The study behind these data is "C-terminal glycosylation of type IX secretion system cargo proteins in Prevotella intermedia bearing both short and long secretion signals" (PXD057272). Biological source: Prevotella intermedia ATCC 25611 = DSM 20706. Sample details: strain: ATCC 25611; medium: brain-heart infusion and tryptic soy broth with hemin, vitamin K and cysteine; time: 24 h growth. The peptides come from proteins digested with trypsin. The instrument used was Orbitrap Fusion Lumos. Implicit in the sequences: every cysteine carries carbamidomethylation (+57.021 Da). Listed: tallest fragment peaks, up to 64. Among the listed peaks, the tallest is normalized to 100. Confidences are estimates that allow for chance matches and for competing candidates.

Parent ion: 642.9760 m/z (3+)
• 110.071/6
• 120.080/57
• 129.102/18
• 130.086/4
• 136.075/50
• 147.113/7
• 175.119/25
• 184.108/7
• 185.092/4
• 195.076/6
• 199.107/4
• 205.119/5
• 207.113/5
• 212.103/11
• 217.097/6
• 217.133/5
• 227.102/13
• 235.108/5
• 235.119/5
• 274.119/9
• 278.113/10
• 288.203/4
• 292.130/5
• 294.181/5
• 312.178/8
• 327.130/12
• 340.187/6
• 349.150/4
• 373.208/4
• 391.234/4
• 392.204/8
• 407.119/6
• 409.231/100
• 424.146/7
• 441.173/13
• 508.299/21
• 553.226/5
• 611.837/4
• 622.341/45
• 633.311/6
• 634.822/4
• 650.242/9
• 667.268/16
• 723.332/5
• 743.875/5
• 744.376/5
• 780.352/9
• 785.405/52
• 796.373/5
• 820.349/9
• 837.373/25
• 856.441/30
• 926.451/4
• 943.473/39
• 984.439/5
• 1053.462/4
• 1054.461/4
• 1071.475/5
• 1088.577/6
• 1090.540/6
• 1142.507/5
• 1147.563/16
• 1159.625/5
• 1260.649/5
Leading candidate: NPNDPELGFSAYNVPHR (confidence 95%)
Monoisotopic mass: 1925.9020 Da
Precursor mass error: +2.1 ppm
Cleavages seen: 13 of 16
Precursor neutral mass: 1925.906 Da
Stretches of unproven order: N1-P2, N3-D4, P5-E6
Annotated peaks:
- 110.071: immonium H
- 120.080: immonium F
- 136.075: immonium Y
- 175.119: y1
- 184.108: a2
- 195.076: b2-NH3
- 199.107: int. PE-CO
- 205.119: y3++
- 207.113: int. FS-CO
- 212.103: b2
- 217.097: int. FS-H2O
- 227.102: int. PE
- 235.108: int. FS
- 235.119: int. PH
- 274.119: int. GFS-H2O
- 278.113: int. YN
- 292.130: int. GFS
- 312.178: y2
- 327.130: int. PND
- 340.187: int. PEL
- 349.150: int. AYN
- 392.204: y3-NH3
- 409.231: y3
- 424.146: b4-NH3
- 441.173: b4
- 508.299: y4
- 553.226: int. PNDPE
- 622.341: y5
- 650.242: b6-NH3
- 667.268: b6
- 743.875: y13++
- 744.376: y13++ iso1
- 780.352: b7
- 785.405: y6
- 820.349: b8-NH3
- 837.373: b8
- 856.441: y7
- 926.451: y8-NH3
- 943.473: y8
- 984.439: b9
- 1053.462: b10-H2O
- 1054.461: b10-H2O iso1
- 1071.475: b10
- 1090.540: y9
- 1142.507: b11
- 1147.563: y10
- 1260.649: y11